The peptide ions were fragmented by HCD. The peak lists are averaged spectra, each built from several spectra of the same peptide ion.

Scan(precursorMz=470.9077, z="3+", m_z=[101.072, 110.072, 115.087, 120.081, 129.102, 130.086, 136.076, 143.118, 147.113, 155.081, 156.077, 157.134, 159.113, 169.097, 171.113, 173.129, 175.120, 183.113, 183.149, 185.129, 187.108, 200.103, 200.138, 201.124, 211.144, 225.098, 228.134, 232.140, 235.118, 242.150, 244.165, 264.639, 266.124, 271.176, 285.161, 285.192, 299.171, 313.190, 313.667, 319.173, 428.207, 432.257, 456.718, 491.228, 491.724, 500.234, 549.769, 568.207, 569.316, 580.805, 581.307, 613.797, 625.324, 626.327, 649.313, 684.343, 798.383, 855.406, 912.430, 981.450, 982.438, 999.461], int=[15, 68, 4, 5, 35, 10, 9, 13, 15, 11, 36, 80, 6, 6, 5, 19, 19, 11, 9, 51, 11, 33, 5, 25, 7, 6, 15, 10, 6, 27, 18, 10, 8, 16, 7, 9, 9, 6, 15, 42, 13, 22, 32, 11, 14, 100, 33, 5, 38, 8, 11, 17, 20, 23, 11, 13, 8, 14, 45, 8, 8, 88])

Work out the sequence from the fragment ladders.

The precursor appears at m/z 470.9077 with charge 3+; its neutral mass is 1409.701 Da.

y series | from C-terminus | start H2O + H+ (19.018):
y1 175.120: +156.102 = R
y2 232.140: +57.020 = G
y3 319.173: +87.033 = S
y4 432.257: +113.084 = L/I
y5 569.316: +137.059 = H
y6 684.343: +115.027 = D
y7 798.383: +114.040 = N
y8 855.406: +57.023 = G
y9 912.430: +57.024 = G
y10 999.461: +87.031 = S
From the last y ion to the whole peptide (MH+): 411.25 = a gap of unknown composition

Beginning at a proton (1.007), read the b ions from the N-terminus:
b2 185.129: +184.122 = a gap that fits A + L/I (order open)
b3 242.150: +57.021 = G
b4 313.190: +71.040 = A

Between the cleavages of b 313.190 and y 999.461, by the precursor mass: 99.06 = V

Combined: <184.122>GAVSGGNDHLSGR. These steps give only the mass of each gap. L stands for leucine or isoleucine, which have the same mass.

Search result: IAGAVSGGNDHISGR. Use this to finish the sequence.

IA accounts for the 184.122 gap (calc. 184.121).
Total: 1409.701 Da calculated, 1409.701 Da from the precursor.

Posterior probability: 99%
Assignments: 175.120 [y1], 232.140 [y2], 319.173 [y3], 432.257 [y4], 569.316 [y5], 285.161 [y5(2+)], 684.343 [y6], 798.383 [y7], 855.406 [y8], 428.207 [y8(2+)], 912.430 [y9], 456.718 [y9(2+)], 999.461 [y10], 500.234 [y10(2+)], 549.769 [y11(2+)], 613.797 [y13(2+)], 649.313 [y14(2+)], 185.129 [b2], 242.150 [b3], 313.190 [b4], 981.450 [y10-18], 982.438 [y10-17], 491.228 [y10-18(2+)], 491.724 [y10-17(2+)], 157.134 [a2], 285.192 [a4], 143.118 [internal AV-28], 159.113 [internal VS-28], 169.097 [internal VS-18], 171.113 [internal AV], 173.129 [internal IS-28], 183.113 [internal IS-18], 187.108 [internal VS], 200.103 [internal AGA], 201.124 [internal IS], 228.134 [internal GAV], 299.171 [internal AGAV], 110.072 [imm(H)]